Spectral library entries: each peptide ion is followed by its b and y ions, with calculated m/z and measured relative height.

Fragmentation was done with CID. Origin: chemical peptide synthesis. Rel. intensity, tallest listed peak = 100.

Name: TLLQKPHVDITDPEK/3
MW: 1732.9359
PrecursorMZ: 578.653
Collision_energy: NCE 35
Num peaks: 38
187.108 12 y3++
215.139 9 b2
276.155 1 y2
295.145 1 y5++
328.223 2 b3
341.218 1 b6++
351.687 1 y6++
373.208 60 y3
409.201 1 y7++
409.748 3 b7++
456.282 2 b4
459.282 3 b8++
488.235 1 y4
516.795 5 b9++
527.264 1 y9++
573.338 1 b10++
584.377 1 b5
589.283 2 y5
623.861 1 b11++
639.838 7 y11++
681.375 100 b12++
681.429 100 b6
702.367 3 y6
703.867 7 y12++
729.901 1 b13++
760.409 67 y13++
794.422 5 b14++
816.951 1 y14++
817.394 6 y7
818.488 6 b7
916.462 3 y8
917.557 2 b8
1032.584 1 b9
1053.521 1 y9
1150.574 3 y10
1246.715 1 b11
1278.669 1 y11
1361.742 1 b12

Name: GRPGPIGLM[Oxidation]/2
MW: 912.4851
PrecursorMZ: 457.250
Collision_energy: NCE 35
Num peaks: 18
166.053 26 y1
214.130 51 b2
233.132 1 b5++
279.137 5 y2
289.674 1 b6++
311.183 1 b3
318.185 1 b7++
336.159 18 y3
368.204 3 b4
374.727 10 b8++
449.243 13 y4
465.257 1 b5
546.296 3 y5
578.341 34 b6
603.317 2 y6
635.362 8 b7
700.370 100 y7
748.446 42 b8

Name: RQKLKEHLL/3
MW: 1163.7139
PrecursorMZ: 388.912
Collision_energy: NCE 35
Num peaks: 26
132.102 6 y1
143.087 1 b2++
191.626 1 y3++
207.135 1 b3++
245.186 16 y2
256.147 1 y4++
263.677 7 b4++
285.167 2 b2
320.195 2 y5++
327.724 5 b5++
376.737 14 y6++
382.245 1 y3
392.245 1 b6++
413.262 9 b3
440.784 1 y7++
460.775 75 b7++
511.287 2 y4
517.317 100 b8++
526.346 64 b4
639.382 4 y5
654.441 1 b5
752.466 1 y6
783.484 1 b6
880.561 1 y7
920.542 1 b7
1008.620 1 y8

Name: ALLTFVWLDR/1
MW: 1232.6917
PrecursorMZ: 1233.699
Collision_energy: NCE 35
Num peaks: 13
399.260 13 b4
403.230 9 y3
546.329 37 b5
589.309 39 y4
645.397 55 b6
688.378 30 y5
831.476 100 b7
835.446 49 y6
936.494 29 y7
944.560 81 b8
1049.578 42 y8
1059.587 36 b9
1162.662 6 y9

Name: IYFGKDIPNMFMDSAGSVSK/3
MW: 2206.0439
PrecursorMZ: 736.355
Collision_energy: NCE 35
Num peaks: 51
210.626 1 y4++
234.145 2 y2
239.137 1 y5++
277.155 9 b2
305.173 1 b5++
318.172 1 y7++
333.213 2 y3
419.229 1 b7++
420.245 6 y4
424.223 2 b3
441.205 4 y9++
477.267 18 y5
481.245 1 b4
514.740 9 y10++
524.777 6 b9++
548.304 10 y6
580.260 6 y11++
590.297 22 b10++
609.340 2 b5
635.336 15 y7
637.281 3 y12++
663.831 17 b11++
685.808 36 y13++
724.366 20 b6
729.351 3 b12++
742.350 1 y14++
750.363 35 y8
786.865 6 b13++
830.381 6 b14++
837.451 29 b7
863.911 3 y16++
865.899 7 b15++
881.403 46 y9
892.421 12 y17++
894.410 10 b16++
934.503 4 b8
937.926 5 b17++
965.956 100 y18++
987.460 8 b18++
1028.472 25 y10
1030.976 5 b19++
1048.546 10 b9
1159.512 3 y11
1179.587 8 b10
1273.555 2 y12
1326.655 3 b11
1370.608 1 y13
1457.696 1 b12
1483.692 1 y14
1572.723 1 b13
1659.755 1 b14

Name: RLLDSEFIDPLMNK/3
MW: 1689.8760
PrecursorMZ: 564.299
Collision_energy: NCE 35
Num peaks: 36
192.142 1 b3++
253.144 1 y4++
261.156 3 y2
270.192 1 b2
293.171 1 b5++
301.670 4 y5++
359.184 3 y6++
383.277 1 b3
392.196 1 y3
415.726 4 y7++
431.227 5 b7++
487.769 14 b8++
489.260 6 y8++
498.303 4 b4
505.280 2 y4
545.282 100 b9++
553.781 3 y9++
585.336 2 b5
593.809 2 b10++
597.297 2 y10++
602.333 8 y5
650.351 2 b11++
654.811 1 y11++
711.353 1 y12++
714.378 14 b6
715.871 13 b12++
717.360 16 y6
767.895 1 y13++
772.893 3 b13++
830.444 3 y7
861.446 7 b7
974.531 1 b8
977.512 1 y8
1089.557 1 b9
1186.610 1 b10
1308.614 1 y11

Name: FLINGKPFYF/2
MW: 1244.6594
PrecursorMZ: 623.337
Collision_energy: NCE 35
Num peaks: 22
261.160 64 b2
329.150 51 y2
337.205 1 b6++
351.186 1 y5++
374.244 19 b3
459.266 1 b8++
476.218 5 y3
488.287 17 b4
493.261 44 y8++
540.797 44 b9++
545.308 8 b5
549.803 8 y9++
573.271 34 y4
673.403 24 b6
701.366 6 y5
758.387 45 y6
770.456 1 b7
872.430 97 y7
917.524 20 b8
985.514 100 y8
1080.588 37 b9
1098.598 3 y9

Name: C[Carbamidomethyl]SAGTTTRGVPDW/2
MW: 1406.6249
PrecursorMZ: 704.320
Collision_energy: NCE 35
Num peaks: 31
205.097 1 y1
248.070 1 b2
319.107 1 b3
320.124 4 y2
365.188 1 y6++
376.129 1 b4
415.711 1 y7++
417.177 60 y3
418.190 8 b8++
446.701 1 b9++
466.235 1 y8++
477.176 1 b5
496.235 2 b10++
516.245 1 y4
544.761 1 b11++
573.267 1 y5
578.224 1 b6
580.788 1 y11++
602.275 3 b12++
729.368 1 y6
830.416 1 y7
835.373 2 b8
892.394 1 b9
931.463 2 y8
991.463 100 b10
1032.511 1 y9
1088.515 1 b11
1089.532 2 y10
1160.569 1 y11
1203.542 1 b12
1247.601 1 y12

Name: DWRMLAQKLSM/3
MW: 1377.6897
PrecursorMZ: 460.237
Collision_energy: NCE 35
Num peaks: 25
150.058 13 y1
237.090 3 y2
295.131 3 b4++
302.114 3 b2
303.668 4 y5++
339.186 6 y6++
350.174 8 y3
351.673 14 b5++
387.192 23 b6++
395.728 5 y7++
451.221 100 b7++
478.269 7 y4
515.269 2 b8++
539.299 22 y9++
571.811 12 b9++
589.255 11 b4
606.328 23 y5
615.327 74 b10++
632.339 2 y10++
677.365 19 y6
702.339 7 b5
773.376 5 b6
790.449 3 y7
901.435 2 b7
921.490 1 y8

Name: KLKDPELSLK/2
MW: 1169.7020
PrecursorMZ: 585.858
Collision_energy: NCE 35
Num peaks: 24
242.186 12 b2
260.197 4 y2
295.181 1 y5++
347.229 6 y3
356.205 1 b6++
370.281 8 b3
401.221 1 y7++
412.747 1 b7++
456.263 7 b8++
460.313 17 y4
465.269 15 y8++
485.308 27 b4
512.805 12 b9++
521.811 45 y9++
582.361 1 b5
589.356 1 y5
686.408 100 y6
711.404 8 b6
801.435 32 y7
824.488 6 b7
911.520 9 b8
929.530 38 y8
1024.604 18 b9
1042.614 27 y9

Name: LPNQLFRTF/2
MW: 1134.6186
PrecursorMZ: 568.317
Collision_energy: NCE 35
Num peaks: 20
166.086 1 y1
211.144 3 b2
267.134 5 y2
325.187 2 b3
342.197 2 y5++
406.227 2 y6++
423.235 19 y3
435.253 7 b7++
453.246 12 b4
463.248 7 y7++
485.777 15 b8++
511.775 100 y8++
570.303 1 y4
683.388 25 y5
713.398 4 b6
811.446 10 y6
869.499 6 b7
925.489 17 y7
970.547 1 b8
1022.542 3 y8